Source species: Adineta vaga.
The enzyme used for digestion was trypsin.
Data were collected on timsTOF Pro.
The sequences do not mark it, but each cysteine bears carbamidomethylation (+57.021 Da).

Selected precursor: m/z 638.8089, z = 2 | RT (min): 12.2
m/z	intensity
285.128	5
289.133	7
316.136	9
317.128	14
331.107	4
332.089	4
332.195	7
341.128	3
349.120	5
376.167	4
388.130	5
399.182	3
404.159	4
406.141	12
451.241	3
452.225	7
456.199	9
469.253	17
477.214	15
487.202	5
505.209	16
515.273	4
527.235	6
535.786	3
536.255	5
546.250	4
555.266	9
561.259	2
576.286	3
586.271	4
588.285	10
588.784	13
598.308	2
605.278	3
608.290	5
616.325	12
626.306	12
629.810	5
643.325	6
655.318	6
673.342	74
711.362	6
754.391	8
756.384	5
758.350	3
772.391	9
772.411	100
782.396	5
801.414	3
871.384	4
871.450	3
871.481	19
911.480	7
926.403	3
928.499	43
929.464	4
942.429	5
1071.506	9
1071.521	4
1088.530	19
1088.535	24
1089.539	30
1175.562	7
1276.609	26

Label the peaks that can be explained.
mz,ion
332.195,y3
469.253,y4
616.325,y5
673.342,y6
772.411,y7
871.481,y8
928.499,y9
1088.530,y10
1175.562,y11
588.285,y11^2
349.120,b3
406.141,b4
505.209,b5
451.241,y4-18
452.225,y4-17
911.480,y9-17
1071.506,y10-17
536.255,y10-17^2
331.107,b3-18
388.130,b4-18
487.202,b5-18
586.271,b6-18
477.214,a5
629.810,p-18^2
1276.609,p
317.128,internal CGV
404.159,internal SCGV
456.199,internal GFHN
588.784,y11^2 M+1

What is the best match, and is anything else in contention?
TSCGVVGFHNAK - 99%

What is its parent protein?
ER membrane protein complex subunit 4 (EDS130_LOCUS13369, A0A814EM17, Adineta ricciae), residues 648 to 659; number of other genes with the same peptide: 4.

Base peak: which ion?
For m/z 772.411, the assignment is y7: the last 7 residues (VGFHNAK), charge 1+.